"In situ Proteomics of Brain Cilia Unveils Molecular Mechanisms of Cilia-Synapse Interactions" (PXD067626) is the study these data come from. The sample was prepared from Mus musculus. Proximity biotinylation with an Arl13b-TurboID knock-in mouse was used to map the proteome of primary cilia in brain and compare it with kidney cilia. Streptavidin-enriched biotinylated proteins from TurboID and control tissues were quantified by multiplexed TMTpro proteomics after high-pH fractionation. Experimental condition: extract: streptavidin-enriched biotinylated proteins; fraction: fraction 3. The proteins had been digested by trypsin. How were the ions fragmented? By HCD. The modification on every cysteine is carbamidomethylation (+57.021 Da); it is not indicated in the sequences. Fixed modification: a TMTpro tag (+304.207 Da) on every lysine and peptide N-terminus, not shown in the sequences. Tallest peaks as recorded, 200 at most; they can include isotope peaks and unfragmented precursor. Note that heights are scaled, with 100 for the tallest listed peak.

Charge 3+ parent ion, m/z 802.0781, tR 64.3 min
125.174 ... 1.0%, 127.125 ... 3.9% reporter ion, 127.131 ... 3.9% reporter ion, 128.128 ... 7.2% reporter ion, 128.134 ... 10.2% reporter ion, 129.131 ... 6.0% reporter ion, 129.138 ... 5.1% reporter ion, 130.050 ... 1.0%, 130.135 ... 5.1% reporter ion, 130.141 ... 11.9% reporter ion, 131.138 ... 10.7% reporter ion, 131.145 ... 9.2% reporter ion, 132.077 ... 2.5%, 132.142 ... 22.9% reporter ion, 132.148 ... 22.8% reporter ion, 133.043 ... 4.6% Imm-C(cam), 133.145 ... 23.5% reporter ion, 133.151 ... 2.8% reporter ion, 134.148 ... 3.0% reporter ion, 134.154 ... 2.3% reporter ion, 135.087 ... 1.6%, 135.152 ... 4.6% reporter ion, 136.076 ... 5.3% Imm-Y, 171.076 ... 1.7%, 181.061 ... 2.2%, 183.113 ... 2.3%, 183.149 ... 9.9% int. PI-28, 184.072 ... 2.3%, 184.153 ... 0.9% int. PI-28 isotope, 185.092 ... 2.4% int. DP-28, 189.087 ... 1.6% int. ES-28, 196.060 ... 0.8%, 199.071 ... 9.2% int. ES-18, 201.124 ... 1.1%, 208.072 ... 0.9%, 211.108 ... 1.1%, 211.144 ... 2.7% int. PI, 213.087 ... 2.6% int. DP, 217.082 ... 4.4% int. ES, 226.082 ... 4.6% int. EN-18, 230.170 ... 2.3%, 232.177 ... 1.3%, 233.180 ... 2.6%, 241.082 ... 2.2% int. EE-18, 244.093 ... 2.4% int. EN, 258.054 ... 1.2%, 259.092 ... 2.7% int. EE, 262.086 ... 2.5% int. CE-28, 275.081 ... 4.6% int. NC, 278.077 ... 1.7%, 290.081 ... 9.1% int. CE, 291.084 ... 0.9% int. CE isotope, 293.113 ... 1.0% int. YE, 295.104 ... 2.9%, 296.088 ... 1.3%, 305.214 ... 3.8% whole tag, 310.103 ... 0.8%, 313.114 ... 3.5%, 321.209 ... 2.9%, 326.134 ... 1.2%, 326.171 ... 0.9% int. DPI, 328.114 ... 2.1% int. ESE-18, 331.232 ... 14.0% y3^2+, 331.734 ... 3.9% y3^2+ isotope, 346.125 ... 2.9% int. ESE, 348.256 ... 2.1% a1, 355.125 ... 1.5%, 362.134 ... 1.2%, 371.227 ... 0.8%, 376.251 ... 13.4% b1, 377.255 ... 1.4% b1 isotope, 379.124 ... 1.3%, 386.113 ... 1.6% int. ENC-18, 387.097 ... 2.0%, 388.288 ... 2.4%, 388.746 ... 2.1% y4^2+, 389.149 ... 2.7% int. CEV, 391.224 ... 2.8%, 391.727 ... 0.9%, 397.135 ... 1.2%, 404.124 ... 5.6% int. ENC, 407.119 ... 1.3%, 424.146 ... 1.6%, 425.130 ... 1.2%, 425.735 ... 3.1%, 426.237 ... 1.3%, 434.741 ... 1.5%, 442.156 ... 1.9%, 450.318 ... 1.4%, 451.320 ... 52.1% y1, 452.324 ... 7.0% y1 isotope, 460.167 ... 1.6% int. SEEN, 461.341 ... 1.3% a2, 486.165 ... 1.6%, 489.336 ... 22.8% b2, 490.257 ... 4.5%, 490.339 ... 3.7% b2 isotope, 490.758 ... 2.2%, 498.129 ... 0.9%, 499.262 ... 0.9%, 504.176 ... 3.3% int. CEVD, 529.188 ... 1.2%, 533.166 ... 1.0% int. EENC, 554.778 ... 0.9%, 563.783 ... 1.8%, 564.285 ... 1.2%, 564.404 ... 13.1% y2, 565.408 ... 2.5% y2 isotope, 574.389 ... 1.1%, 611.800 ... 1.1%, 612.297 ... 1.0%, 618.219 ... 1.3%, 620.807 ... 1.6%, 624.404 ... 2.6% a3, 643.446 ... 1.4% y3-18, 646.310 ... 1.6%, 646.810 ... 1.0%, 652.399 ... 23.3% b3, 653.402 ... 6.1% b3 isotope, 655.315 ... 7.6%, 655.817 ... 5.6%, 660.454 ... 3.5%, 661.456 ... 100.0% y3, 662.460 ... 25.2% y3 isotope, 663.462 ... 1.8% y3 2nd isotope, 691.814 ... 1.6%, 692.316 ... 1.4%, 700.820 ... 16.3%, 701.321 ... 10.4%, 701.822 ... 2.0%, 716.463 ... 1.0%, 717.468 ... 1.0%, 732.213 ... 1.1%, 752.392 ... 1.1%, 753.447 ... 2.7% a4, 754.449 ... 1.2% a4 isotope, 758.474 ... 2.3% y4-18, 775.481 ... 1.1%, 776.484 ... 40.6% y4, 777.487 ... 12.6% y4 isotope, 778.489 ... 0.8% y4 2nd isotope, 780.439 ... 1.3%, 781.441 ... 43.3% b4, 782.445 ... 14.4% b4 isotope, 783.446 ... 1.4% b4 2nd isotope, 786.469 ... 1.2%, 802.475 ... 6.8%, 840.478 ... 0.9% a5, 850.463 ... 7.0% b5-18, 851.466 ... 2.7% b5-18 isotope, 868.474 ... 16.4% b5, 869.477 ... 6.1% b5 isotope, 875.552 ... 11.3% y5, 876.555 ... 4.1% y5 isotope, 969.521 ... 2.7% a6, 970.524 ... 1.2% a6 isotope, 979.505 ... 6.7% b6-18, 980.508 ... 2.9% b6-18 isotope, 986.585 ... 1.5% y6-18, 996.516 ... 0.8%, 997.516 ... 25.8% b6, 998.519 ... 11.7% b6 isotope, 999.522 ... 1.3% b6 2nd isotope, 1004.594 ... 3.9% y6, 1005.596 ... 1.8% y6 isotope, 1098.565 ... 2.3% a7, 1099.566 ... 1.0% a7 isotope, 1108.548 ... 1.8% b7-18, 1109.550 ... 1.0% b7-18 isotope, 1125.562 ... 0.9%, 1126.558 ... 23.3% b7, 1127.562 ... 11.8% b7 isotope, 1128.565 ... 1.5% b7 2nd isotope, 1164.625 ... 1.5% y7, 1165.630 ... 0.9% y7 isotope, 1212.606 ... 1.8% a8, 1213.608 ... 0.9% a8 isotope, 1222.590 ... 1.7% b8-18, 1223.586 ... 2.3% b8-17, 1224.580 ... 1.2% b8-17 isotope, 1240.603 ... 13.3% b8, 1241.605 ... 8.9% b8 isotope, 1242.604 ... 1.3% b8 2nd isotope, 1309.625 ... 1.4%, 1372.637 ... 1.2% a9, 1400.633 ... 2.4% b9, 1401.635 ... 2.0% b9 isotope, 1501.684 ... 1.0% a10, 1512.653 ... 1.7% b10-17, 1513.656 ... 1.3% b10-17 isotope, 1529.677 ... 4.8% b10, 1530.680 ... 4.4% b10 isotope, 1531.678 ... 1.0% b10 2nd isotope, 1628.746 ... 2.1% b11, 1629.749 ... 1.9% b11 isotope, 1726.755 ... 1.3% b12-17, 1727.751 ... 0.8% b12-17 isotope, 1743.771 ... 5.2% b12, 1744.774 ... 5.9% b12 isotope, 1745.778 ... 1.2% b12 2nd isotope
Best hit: ALYESEENCEVDPIK (prob. 0.99)
Modifications: only the fixed ones
Calculated monoisotopic mass: 2403.2125 Da
Intensity explained: 85%
Cleavages seen: 14 of 14
Protein: Ras/Rap GTPase-activating protein SynGAP (Syngap1, F6SEU4)
Organism: Mus musculus
Measured neutral mass: 2403.212 Da
Stretches of unproven order: none